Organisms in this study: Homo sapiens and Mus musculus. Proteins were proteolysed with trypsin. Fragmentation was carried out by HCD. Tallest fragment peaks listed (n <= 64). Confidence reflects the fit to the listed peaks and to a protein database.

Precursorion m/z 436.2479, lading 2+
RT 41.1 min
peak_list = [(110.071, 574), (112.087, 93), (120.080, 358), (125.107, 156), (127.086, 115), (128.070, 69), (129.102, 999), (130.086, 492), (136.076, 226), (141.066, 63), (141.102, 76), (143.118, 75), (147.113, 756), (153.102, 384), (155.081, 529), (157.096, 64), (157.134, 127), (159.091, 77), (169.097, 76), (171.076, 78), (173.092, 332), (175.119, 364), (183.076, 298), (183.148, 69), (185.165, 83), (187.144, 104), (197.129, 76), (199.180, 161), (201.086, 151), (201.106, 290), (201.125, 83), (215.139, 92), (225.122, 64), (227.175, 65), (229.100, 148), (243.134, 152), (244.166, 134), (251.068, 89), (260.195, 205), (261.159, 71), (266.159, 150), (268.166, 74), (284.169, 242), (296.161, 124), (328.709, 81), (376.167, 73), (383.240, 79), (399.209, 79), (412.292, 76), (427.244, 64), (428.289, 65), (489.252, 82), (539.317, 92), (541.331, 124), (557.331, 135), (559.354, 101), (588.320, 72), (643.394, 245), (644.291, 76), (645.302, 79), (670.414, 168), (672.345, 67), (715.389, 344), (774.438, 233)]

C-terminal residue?
K, that is, lysine.

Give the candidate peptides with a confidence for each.
  PMFIVHK 99%

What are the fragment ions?
110.071: imm H, 120.080: imm F, 129.102: y1-18, 130.086: y1-17, 147.113: y1, 201.106: a2, 229.100: b2, 266.159: y2-18, 284.169: y2, 376.167: b3, 383.240: y3, 427.244: p-18^2, 489.252: b4, 588.320: b5, 643.394: y5, 774.438: y6

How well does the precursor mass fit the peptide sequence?
Calculated m/z: 436.2466; error: +3.1 ppm.

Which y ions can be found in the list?
y1, y2, y3, y5 and y6.

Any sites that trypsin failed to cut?
No missed cleavages.